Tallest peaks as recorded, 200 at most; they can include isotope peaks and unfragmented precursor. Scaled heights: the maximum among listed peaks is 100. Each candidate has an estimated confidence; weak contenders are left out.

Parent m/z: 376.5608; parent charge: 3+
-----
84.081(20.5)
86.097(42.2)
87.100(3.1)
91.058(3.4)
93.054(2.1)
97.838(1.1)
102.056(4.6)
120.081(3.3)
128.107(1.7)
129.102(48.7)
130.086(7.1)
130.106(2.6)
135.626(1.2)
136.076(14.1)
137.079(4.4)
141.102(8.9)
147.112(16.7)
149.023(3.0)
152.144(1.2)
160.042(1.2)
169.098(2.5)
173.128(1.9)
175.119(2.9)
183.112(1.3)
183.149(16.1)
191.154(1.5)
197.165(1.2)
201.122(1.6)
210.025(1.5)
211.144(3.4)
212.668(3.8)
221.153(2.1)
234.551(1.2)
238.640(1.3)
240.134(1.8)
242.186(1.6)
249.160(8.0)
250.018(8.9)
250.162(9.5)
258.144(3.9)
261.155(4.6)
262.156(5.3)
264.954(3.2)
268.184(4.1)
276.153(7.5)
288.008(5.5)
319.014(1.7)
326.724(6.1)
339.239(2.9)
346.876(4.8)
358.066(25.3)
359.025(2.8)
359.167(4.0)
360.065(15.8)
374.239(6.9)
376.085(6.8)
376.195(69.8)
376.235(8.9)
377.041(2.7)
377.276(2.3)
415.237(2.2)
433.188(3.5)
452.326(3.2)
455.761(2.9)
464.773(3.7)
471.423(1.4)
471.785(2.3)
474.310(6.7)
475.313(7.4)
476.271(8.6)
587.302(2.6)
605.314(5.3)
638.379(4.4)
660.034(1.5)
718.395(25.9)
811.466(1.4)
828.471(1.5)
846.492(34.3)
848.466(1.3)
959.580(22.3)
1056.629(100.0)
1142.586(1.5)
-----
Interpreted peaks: y1 +K at 147.112 | y2 +E at 276.153 | y4 +VT at 476.271 | y4++ at 238.640 | y5 +E at 605.314 | y6 +I at 718.395 | y7 +K at 846.492 | y8 +L at 959.580 | y9 +P at 1056.629 | b2 +AP at 169.098 | y1-H2O at 129.102 | y1-NH3 at 130.086 | y2-H2O at 258.144 | y5-H2O at 587.302 | y7-H2O at 828.471 | y7-NH3++ at 415.237 | y8-NH3++ at 471.785 | a2 at 141.102 | int(VT-CO) at 173.128 | int(VT-H2O) at 183.112 | int(PL-CO) at 183.149 | int(VT) at 201.122 | int(PL) at 211.144 | int(LK) at 242.186 | int(PLK) at 339.239 | int(PLKI) at 452.326 | imm(K-NH3) at 84.081 | imm(L/I) at 86.097 | imm(E) at 102.056 | imm(L/I) isotope at 87.100 | y1-H2O isotope at 130.106
Best hit: APLKIEVTEK
Confidence in the match: 99%
Modifications: none
Elemental formula: C51H90N12O16
Share of listed intensity explained: 58%
Cleavages seen: 8 of 9
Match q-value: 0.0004
Protein match: Peptidase M1 membrane alanine aminopeptidase domain-containing protein (SAMN05444388_104142, A0A1M5MDU4)
Taxon: Flavobacterium johnsoniae
Order not shown by the fragments: V7-T8

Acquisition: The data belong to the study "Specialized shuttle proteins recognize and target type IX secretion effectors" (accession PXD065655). Material from Flavobacterium johnsoniae was analysed. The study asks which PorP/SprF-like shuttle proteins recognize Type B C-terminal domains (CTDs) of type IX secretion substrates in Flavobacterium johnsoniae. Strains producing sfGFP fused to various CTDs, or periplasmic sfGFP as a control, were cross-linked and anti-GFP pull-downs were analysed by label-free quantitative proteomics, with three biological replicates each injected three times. The digesting enzyme was trypsin. Instrument | Q Exactive Plus. Processing: isotope clusters collapsed and converted to charge 1; other peaks left as measured.